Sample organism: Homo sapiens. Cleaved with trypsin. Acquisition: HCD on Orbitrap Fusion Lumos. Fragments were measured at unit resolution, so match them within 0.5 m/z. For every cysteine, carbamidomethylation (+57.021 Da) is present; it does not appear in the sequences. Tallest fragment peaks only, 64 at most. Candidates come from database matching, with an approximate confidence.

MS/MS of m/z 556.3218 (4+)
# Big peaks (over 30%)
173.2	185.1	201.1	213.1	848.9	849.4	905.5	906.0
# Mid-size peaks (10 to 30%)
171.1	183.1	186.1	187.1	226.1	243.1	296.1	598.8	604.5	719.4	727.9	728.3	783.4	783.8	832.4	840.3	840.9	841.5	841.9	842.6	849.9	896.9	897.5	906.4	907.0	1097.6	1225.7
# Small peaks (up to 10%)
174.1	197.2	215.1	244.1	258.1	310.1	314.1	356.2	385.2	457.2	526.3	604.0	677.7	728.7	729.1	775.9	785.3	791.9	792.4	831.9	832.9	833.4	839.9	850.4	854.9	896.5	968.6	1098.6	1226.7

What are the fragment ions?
{"y2 +YK": 310.1, "y3 +F": 457.2, "y7": 968.6, "y8 +E": 1097.6, "y9 +K": 1225.7, "y10²⁺ +Q": 677.7, "y11²⁺ +T": 728.3, "y12²⁺ +Q": 792.4, "y13²⁺ +N": 849.4, "y14²⁺ +I": 905.5, "b2 +VL": 213.1, "b3 +T": 314.1, "b5 +VI": 526.3, "y13-H2O²⁺": 839.9, "y14-H2O²⁺": 896.5, "b3-H2O": 296.1, "a2": 185.1, "y8+i": 1098.6, "y9+i": 1226.7}

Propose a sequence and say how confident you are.
VLTVINQTQKENLRKFYK, secure

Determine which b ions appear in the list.
b2, b3 and b5.

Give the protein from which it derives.
Large ribosomal subunit protein uL29 (RPL35, P42766), residues 57 to 74.